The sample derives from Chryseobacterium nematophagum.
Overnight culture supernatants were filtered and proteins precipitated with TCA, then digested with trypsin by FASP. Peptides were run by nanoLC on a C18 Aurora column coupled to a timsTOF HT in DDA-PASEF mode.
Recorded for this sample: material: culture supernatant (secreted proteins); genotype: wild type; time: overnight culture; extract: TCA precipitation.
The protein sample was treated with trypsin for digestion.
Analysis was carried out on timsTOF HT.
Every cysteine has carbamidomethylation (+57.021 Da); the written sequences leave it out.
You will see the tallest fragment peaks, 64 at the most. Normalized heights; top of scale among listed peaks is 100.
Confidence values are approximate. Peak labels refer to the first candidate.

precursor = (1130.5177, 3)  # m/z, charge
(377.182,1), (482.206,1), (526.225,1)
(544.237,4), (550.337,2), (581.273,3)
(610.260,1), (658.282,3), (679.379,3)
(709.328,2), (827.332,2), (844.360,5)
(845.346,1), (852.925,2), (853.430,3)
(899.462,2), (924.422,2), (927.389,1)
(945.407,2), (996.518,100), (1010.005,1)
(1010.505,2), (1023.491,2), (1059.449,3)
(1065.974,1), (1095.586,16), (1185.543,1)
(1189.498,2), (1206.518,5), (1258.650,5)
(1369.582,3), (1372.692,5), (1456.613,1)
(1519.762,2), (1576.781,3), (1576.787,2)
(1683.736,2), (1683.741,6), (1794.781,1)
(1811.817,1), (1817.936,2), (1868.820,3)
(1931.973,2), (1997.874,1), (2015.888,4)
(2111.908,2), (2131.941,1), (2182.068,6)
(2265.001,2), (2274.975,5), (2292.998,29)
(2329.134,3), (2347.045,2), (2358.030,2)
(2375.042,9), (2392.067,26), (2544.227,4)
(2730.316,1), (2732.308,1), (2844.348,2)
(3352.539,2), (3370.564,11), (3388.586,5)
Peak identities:
550.337: y(4)
679.379: y(5) +E
899.462: y(7) +GY
996.518: y(8) +P
1095.586: y(9) +V
1258.650: y(10) +Y
1372.692: y(11) +N
1519.762: y(12) +F
1576.781: y(13) +G
544.237: b(5)
658.282: b(6) +N
844.360: b(7) +W
945.407: b(8) +T
1059.449: b(9) +N
1206.518: b(10) +F
1369.582: b(11) +Y
1456.613: b(12) +S
526.225: b(5)-H2O
827.332: b(7)-NH3
927.389: b(8)-H2O
1189.498: b(10)-NH3
377.182: internal NYV
482.206: internal GFNY
Interpretation: ETQNANWTNFYSN(deam)IQ(deam)GFNYVPGYEYVLR, probability 0.98
Matched intensity: 52%
From protein: DUF4377 domain-containing protein (D1632_09285, A0A3M7LDV6)
Neutral mass: 3388.531 Da